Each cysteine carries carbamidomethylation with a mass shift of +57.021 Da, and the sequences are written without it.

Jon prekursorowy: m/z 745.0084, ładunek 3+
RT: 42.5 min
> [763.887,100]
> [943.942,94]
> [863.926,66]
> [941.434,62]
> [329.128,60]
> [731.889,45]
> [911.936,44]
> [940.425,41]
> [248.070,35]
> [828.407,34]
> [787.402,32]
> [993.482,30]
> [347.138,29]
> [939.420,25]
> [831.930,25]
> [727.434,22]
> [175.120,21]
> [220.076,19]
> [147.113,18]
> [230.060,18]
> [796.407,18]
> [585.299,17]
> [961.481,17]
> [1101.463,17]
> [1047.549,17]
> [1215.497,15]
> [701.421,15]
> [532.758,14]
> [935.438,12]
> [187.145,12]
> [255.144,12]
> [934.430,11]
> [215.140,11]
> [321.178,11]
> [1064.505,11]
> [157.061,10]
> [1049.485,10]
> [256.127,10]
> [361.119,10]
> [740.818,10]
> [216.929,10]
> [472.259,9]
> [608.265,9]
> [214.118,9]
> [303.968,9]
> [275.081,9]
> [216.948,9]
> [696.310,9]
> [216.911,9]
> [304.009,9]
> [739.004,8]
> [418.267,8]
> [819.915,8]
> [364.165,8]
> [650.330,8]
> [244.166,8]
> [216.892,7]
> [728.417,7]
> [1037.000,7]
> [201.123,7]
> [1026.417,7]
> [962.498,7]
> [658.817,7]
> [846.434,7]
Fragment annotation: y1 = 175.120, TV internal = 201.123, a2 = 220.076, b2-H2O = 230.060, b2 = 248.070, b3-H2O = 329.128, b3 = 347.138, CAE internal = 361.119, y10++ = 585.299, y11++ = 658.817, y13-CH4SO++ = 731.889, prec-H2O+++ = 739.004, y13++ = 763.887, y14-CH4SO++ = 796.407, y14++ = 828.407, y15-CH4SO++ = 831.930, y15++ = 863.926, y16-CH4SO++ = 911.936, y16++ = 943.942, y17-CH4SO++ = 961.481, y17++ = 993.482, y18++ = 1037.000
Sequences that fit:
1. CSVCAEPIM(+15.99)PEPGREETVR: near certain
Molecular formula: C90H149N27O33S3
Theoretical neutral mass: 2231.9973 Da
Error: +2.7 ppm
Backbone bonds with an ion: 9 of 18
Source protein: Zyxin (ZYX, F6PUM3)
Position in protein: 546-564
Residues the ladder does not order: P7-I8, P10-V18

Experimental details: The biological source of the sample is Bos taurus. Sample conditions: material: testes parenchyma. Proteins were proteolysed with trypsin. Tandem mass spectra were obtained on Q Exactive by means of HCD fragmentation.